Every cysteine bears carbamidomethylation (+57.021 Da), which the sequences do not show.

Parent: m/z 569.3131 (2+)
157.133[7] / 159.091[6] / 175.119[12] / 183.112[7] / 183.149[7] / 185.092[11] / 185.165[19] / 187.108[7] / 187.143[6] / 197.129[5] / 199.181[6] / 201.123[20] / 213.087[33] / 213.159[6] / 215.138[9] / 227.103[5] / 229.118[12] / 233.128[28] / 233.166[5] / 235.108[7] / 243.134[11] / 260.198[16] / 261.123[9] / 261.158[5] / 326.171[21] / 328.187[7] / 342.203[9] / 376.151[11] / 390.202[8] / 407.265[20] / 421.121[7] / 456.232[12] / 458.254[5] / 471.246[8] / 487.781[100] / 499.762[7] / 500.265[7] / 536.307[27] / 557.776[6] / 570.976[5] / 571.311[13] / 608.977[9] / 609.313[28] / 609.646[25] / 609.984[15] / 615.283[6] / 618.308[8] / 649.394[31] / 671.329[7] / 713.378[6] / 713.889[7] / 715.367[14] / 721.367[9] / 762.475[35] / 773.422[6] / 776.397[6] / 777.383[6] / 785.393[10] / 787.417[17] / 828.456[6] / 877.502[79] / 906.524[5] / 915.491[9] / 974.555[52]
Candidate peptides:
1. YPDLIEFLK (confidence 99%)
Molecular formula: C56H84N10O15
Explained intensity: 62%
Bonds covered: 7 of 8
Termini: one end was not made by the enzyme
Order taken from the database: L8-K9
Assigned peaks:
y2: 260.198
y3: 407.265
y4: 536.307
y5: 649.394
y6: 762.475
y7: 877.502
y8: 974.555
y8^2: 487.781
b2: 261.123
b3: 376.151
a2: 233.128
internal PD-28: 185.092
internal DL-28: 201.123
internal PD: 213.087
internal IE-28: 215.138
internal DL: 229.118
internal FL-28: 233.166
internal IE: 243.134
internal FL: 261.158
internal PDL: 326.171
internal DLI: 342.203
internal IEF: 390.202
internal DLIE: 471.246
internal PDLIEF: 715.367

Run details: The material is from Aquifex aeolicus. Shotgun proteomic profiling of the chemolithoautotrophic hyperthermophile Aquifex aeolicus grown on hydrogen, thiosulfate and CO2, to check which carbon fixation enzymes (reverse TCA cycle, putative Wood-Ljungdahl-like pathway) are produced. These two runs are duplicate total-protein extracts prepared with the S-Trap method; there is no experimental contrast. The sample: strain: VF5; material: cells; medium: SME mineral medium with thiosulfate under H2/CO2; time: late exponential phase; extract: total protein extract (5% SDS), S-Trap digestion. Digest: trypsin. Tandem mass spectra were obtained on Q Exactive by means of HCD fragmentation.